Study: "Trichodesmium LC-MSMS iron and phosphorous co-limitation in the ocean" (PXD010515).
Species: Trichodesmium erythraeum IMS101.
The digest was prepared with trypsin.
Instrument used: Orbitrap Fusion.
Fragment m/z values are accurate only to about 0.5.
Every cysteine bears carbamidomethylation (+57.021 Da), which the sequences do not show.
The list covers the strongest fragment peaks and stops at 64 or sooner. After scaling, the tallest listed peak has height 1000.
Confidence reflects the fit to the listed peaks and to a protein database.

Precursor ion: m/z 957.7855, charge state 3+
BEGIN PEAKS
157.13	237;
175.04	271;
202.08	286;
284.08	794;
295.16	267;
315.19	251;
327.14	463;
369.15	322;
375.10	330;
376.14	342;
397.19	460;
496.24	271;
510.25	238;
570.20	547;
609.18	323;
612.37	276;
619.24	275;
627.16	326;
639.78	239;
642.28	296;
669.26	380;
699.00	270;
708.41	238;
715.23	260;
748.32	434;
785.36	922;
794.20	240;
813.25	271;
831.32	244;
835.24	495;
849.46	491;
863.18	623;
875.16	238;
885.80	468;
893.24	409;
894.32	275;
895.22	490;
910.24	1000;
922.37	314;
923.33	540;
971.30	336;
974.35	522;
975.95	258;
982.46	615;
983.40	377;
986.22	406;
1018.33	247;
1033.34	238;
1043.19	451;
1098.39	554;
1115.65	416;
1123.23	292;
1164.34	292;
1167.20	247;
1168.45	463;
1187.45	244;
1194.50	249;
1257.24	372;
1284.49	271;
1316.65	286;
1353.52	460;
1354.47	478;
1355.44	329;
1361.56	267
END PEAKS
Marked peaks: [(175.04, "y1 +R"), (376.14, "y3 +SN"), (619.24, "y5 +NE"), (748.32, "y6 +E"), (835.24, "y7 +S"), (982.46, "y8 +F"), (1168.45, "y10 +AD"), (1353.52, "y12 +GQ"), (910.24, "b8"), (157.13, "y1-H2O"), (794.20, "b7-NH3"), (831.32, "y15-NH3²⁺ or y15-H2O²⁺"), (983.40, "y8 iso1"), (1354.47, "y12 iso1")]
Peptide call: QLPEDNNVPADIVLGQADFSENESNR
ID confidence: good, 90%
PTMs: none; Theoretical neutral mass: 2870.3319 Da; Share of listed intensity explained: 25%; Cleavages seen: 9 of 25; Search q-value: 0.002; Protein: NHL repeat (Tery_0790, Q117W4); Location: 140-165